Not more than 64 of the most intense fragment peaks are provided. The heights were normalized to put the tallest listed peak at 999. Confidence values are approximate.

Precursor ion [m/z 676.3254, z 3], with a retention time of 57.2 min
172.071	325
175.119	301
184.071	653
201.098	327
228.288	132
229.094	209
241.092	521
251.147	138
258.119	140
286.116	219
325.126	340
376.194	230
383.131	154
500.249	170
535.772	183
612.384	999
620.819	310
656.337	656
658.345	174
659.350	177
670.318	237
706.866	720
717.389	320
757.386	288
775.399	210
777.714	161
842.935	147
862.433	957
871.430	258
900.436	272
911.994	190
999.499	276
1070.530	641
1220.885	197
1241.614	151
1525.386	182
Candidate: GGGGGGGNTTAGIAHSNTAISNR
ID confidence: secure, 99%
Chemical formula: C79H131N31O32
Calculated monoisotopic mass: 2025.9576 Da
Share of listed intensity explained: 62%
Bonds covered: 14 of 22
From protein: Uncharacterized protein (TRIADDRAFT_60791, B3S8Y8)
Location: 244-266
Measured neutral mass: 2025.954 Da
Residues the ladder does not order: G7-N8, G12-I13, N17-I20, S21-N22
Identified fragments:
862.433 → y8
706.866 → y14²⁺
656.337 → y13²⁺
1070.530 → y10
325.126 → b6-H2O
201.098 → a4
172.071 → b3
620.819 → y12²⁺
175.119 → y1
757.386 → y15²⁺
999.499 → y9
871.430 → y18²⁺
670.318 → p-H2O³⁺
376.194 → y3
286.116 → b5
775.399 → y7
229.094 → b4
535.772 → y10²⁺
500.249 → y9²⁺
842.935 → y17²⁺
258.119 → a5

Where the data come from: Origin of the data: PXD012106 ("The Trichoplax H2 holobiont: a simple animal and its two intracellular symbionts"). organism=Trichoplax sp. H2. The sample: material: whole animals. Cleavage enzyme: trypsin. Fragment spectra were generated by HCD and measured on Q Exactive.